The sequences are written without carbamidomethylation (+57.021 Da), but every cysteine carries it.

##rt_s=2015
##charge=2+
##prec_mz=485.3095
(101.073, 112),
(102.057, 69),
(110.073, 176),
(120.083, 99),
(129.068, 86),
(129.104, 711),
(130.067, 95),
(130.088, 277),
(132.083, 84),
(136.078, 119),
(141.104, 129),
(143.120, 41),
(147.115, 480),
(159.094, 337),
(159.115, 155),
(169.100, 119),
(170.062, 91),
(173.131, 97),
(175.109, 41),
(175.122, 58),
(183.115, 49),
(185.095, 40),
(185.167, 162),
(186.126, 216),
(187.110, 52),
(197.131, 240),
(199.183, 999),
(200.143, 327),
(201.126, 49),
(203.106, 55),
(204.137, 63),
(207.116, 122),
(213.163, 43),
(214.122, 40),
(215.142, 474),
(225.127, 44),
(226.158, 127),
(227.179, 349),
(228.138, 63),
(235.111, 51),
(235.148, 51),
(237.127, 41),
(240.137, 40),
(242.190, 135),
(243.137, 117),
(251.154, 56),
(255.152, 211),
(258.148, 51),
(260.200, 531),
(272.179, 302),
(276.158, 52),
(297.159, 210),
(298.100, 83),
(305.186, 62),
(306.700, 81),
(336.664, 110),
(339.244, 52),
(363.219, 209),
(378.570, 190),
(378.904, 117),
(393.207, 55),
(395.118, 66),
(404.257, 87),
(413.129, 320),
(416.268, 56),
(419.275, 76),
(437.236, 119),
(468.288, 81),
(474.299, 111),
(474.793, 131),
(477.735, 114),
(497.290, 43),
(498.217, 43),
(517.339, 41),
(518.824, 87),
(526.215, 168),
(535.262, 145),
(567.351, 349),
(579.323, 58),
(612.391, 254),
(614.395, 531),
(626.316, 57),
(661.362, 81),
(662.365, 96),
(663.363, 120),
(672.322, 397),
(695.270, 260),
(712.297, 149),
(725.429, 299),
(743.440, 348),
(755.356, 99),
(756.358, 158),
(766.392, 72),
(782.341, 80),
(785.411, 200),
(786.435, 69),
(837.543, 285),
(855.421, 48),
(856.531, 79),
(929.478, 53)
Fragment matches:
y1 147.115
y2 276.158
y3 404.257
y4 517.339
y5 614.395
y6 743.440
y7 856.531
b2 227.179
y1-H2O 129.104
y1-NH3 130.088
y2-H2O 258.148
y6-H2O 725.429
y6-H2O^2+ 363.219
a2 199.183
internal PLK 339.244
internal EPLK 468.288
imm(E) 102.057
Sequences that fit:
- LIEPLKEK, confident
Modifications: none
Error: +14.2 ppm
Intensity explained: 30%
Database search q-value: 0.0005
Protein match: AAA family ATPase (KIJ12_01730, A0A9Q3SUD7)
Protein positions: 120-127
Species: Leuconostoc gasicomitatum
Neutral mass: 968.604 Da

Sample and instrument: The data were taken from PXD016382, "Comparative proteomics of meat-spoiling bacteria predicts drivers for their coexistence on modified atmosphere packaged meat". The sample: material: bacterial cells; medium: meat simulation medium; time: exponential growth phase. The protease used was trypsin. Acquisition: HCD on Q Exactive HF-X.